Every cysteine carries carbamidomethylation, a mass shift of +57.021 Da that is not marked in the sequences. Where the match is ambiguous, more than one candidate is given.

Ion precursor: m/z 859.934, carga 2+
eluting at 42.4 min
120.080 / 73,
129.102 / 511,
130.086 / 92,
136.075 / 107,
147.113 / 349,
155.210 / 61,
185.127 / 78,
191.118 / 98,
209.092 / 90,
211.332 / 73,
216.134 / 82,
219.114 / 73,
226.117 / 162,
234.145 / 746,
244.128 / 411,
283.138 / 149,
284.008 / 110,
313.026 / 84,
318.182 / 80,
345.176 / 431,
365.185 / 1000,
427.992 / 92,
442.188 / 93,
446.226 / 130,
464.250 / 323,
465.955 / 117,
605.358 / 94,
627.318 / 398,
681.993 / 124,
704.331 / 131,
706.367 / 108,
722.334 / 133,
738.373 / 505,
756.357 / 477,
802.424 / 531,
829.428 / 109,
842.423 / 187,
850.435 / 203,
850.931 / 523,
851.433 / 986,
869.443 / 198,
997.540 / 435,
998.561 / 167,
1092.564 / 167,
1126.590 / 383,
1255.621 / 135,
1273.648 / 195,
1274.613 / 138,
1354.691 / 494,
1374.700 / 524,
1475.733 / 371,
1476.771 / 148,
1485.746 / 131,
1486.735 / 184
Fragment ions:
ion	m/z
y1	147.113
y2	234.145
y3	365.185
y4	464.250
y5	627.318
y6	756.357
y7	869.443
y8	997.540
y9	1126.590
y10	1273.648
y11	1374.700
y12	1475.733
y12^2+	738.373
y13^2+	802.424
b2	244.128
b3	345.176
b4	446.226
b6	722.334
b7	850.435
b9	1092.564
b10	1255.621
b11	1354.691
b12	1485.746
y1-18	129.102
y1-17	130.086
b2-18	226.117
b6-18	704.331
a2	216.134
precursor-18^2+	850.931
precursor-17^2+	851.433
Imm-F	120.080
Imm-Y	136.075
Peptide: DKTTFEKLEYVMSK
Probability correct: 99%
Also possible: none in contention
PTMs: none; Formula: C77H123N17O25S; Theoretical neutral mass: 1717.8597 Da; Bonds covered: 13 of 13; From protein: Ras-specific guanine nucleotide-releasing factor RalGPS2 (RALGPS2, Q86X27); Organism: Homo sapiens

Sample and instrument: organism=Homo sapiens. The digestion used trypsin. Fragmentation was done with HCD.